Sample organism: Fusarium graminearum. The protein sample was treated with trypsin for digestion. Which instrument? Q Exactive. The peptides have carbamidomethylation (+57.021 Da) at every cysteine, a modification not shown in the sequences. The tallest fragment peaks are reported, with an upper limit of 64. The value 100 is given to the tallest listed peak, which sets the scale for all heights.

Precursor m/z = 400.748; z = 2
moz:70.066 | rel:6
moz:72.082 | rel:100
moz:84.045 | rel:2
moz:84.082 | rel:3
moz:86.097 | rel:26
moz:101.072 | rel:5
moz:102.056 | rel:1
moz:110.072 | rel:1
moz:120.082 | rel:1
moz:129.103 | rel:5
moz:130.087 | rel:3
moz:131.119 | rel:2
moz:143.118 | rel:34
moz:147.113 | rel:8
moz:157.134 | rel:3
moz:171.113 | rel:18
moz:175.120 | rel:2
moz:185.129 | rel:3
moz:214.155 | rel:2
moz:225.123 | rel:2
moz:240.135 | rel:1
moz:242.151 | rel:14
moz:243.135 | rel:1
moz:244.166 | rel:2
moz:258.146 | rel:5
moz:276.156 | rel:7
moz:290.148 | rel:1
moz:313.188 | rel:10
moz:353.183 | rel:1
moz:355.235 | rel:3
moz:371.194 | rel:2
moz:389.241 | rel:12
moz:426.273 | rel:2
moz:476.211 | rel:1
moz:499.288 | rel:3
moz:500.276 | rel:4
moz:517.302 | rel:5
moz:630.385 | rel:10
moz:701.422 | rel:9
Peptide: VALQIEK, 0.99
Elemental formula: C36H65N9O11 | Calculated monoisotopic mass: 799.4804 Da | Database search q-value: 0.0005 | Protein match: Ketoreductase domain-containing protein (FUG_LOCUS289683, A0A2H3FUH8) | Organism: Gibberella zeae | Precursor neutral mass: 799.481 Da | Order not fixed by the main ion series: none
Annotation:
m/z 72.082: imm(V)
m/z 84.045: imm(E-H2O)
m/z 84.082: imm(K-NH3)
m/z 86.097: imm(L/I)
m/z 101.072: imm(Q)
m/z 102.056: imm(E)
m/z 129.103: y1-H2O
m/z 130.087: y1-NH3
m/z 143.118: a2
m/z 147.113: y1
m/z 157.134: internal AL-CO
m/z 171.113: b2
m/z 185.129: internal AL
m/z 214.155: internal LQ-CO
m/z 225.123: internal IE-H2O
m/z 242.151: internal LQ
m/z 243.135: internal IE
m/z 258.146: y2-H2O
m/z 276.156: y2
m/z 313.188: internal ALQ
m/z 353.183: internal QIE-H2O
m/z 355.235: internal LQI
m/z 371.194: internal QIE
m/z 389.241: y3
m/z 426.273: internal ALQI
m/z 499.288: y4-H2O
m/z 500.276: y4-NH3
m/z 517.302: y4
m/z 630.385: y5
m/z 701.422: y6